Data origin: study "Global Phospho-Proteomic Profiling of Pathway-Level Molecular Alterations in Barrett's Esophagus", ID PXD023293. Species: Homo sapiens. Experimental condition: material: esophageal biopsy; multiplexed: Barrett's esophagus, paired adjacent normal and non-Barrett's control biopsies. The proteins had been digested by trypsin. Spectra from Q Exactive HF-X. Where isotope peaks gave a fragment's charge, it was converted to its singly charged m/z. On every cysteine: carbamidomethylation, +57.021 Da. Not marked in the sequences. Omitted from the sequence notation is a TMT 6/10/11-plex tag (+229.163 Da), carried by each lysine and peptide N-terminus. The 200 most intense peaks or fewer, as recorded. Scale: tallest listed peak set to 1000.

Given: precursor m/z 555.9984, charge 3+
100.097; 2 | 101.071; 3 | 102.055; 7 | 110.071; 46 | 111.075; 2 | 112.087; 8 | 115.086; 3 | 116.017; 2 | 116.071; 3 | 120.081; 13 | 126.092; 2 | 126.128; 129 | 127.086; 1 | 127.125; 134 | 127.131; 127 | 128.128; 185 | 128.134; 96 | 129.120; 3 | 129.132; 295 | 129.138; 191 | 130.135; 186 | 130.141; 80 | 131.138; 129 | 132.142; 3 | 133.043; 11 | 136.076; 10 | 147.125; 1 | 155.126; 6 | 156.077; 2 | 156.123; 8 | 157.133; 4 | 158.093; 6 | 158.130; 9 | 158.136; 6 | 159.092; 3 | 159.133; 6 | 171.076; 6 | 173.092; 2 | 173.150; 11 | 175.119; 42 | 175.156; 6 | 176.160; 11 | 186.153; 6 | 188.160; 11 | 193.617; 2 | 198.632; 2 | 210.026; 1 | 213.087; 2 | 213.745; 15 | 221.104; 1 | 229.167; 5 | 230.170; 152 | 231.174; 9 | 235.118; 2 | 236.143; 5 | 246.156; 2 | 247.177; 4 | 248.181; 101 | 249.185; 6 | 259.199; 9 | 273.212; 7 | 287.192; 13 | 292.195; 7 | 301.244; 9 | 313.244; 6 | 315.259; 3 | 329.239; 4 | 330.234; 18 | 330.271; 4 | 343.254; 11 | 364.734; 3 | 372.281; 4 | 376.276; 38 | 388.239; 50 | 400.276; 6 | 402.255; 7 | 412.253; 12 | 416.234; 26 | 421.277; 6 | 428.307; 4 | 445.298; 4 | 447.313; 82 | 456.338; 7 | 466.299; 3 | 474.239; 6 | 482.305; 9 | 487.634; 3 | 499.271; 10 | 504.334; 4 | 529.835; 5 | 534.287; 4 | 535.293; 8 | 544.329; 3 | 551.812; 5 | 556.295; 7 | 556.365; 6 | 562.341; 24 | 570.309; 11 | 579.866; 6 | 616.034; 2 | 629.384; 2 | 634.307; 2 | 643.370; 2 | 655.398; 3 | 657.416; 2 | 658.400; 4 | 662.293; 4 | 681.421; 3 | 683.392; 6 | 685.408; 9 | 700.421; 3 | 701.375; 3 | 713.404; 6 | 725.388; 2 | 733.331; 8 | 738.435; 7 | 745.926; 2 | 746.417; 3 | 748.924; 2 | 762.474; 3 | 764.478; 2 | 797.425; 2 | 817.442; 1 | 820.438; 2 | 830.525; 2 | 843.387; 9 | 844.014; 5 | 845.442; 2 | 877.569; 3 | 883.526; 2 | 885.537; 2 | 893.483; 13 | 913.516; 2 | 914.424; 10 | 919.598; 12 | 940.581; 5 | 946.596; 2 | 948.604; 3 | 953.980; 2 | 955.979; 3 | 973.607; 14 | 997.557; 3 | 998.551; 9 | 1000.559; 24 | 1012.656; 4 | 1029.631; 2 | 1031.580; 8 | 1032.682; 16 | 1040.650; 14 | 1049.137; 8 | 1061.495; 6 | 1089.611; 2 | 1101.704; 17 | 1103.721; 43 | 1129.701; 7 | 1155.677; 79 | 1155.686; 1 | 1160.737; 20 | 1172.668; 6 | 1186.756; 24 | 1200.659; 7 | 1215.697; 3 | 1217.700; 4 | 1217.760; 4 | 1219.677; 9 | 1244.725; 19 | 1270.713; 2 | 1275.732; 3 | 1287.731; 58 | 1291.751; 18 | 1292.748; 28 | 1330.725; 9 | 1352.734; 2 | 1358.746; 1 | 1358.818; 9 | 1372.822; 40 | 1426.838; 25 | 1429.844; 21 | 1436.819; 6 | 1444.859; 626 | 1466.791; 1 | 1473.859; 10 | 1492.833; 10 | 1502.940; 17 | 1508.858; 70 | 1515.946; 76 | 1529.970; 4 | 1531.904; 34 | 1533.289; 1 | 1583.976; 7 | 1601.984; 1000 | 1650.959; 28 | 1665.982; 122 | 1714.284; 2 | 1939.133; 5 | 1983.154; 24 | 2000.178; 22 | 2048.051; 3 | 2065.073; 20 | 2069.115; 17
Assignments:
m/z 102.055: immonium E
m/z 126.128: reporter
m/z 127.125: reporter
m/z 127.131: reporter
m/z 128.128: reporter
m/z 128.134: reporter
m/z 129.132: reporter
m/z 129.138: reporter
m/z 130.135: reporter
m/z 130.141: reporter
m/z 131.138: reporter
m/z 132.142: reporter+i
m/z 230.170: intact tag
m/z 231.174: intact tag+i
m/z 259.199: a1
m/z 287.192: b1
m/z 376.276: y1
m/z 388.239: a2
m/z 416.234: b2
m/z 447.313: y2
m/z 499.271: b3-CH4SO
m/z 544.329: y3-H2O
m/z 562.341: y3
m/z 570.309: b4-CH4SO
m/z 634.307: b4
m/z 683.392: b5-CH4SO
m/z 919.598: y4
m/z 1032.682: y5
m/z 1040.650: b6-CH4SO
m/z 1103.721: y6
m/z 1155.677: b7-CH4SO
m/z 1186.756: y7-CH4SO
m/z 1219.677: b7
m/z 1665.982: parent
Match: GEM[Oxidation]ALKDAK [good, 90%]
Modified residues: oxidation on M3
Chemical formula: C64[13C]12H131N14[15N]3O21S
Monoisotopic mass: 1664.9740 Da
Error: -0.4 ppm
Matched intensity: 43%
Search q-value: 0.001
Neutral mass: 1664.973 Da
Order not fixed by the main ion series: none